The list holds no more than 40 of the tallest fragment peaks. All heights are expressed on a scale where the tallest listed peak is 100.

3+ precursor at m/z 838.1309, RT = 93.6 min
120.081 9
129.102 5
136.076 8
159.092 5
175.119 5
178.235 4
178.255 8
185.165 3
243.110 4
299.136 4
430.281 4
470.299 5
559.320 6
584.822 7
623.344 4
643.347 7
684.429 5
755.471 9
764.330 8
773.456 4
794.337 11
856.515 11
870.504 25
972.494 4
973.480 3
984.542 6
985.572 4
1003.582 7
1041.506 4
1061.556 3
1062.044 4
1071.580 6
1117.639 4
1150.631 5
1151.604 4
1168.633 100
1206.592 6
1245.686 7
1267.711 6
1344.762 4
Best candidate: KLDITLATFNQVPSNPTLEVVGR
Certainty: confident
Chemical formula: C112H186N30O35
Precursor error: +0.5 ppm
Cleavages seen: 15 of 22
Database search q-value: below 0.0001
Stretches of unproven order: K1-I4, T5-L6, T17-L18, V20-G22
Matched peaks: 175.119 y1; 430.281 y4; 559.320 y5; 773.456 y7; 870.504 y8; 984.542 y9; 1071.580 y10; 1168.633 y11; 584.822 y11++; 1267.711 y12; 470.299 b4; 684.429 b6; 755.471 b7; 856.515 b8; 1003.582 b9; 1117.639 b10; 1245.686 b11; 623.344 b11++; 1344.762 b12; 1150.631 y11-H2O; 1151.604 y11-NH3; 985.572 b9-H2O; 243.110 int NQ; 299.136 int PSN; 120.081 imm F

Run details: This one is from Moorella thermoacetica ATCC 39073. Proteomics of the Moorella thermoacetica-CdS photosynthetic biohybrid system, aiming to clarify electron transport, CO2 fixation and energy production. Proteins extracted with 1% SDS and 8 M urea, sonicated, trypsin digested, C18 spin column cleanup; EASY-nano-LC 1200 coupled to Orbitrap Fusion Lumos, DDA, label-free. Sample conditions: strain: ATCC 39073. The protein sample was treated with trypsin for digestion. Instrument: Orbitrap Fusion Lumos; fragmentation: HCD.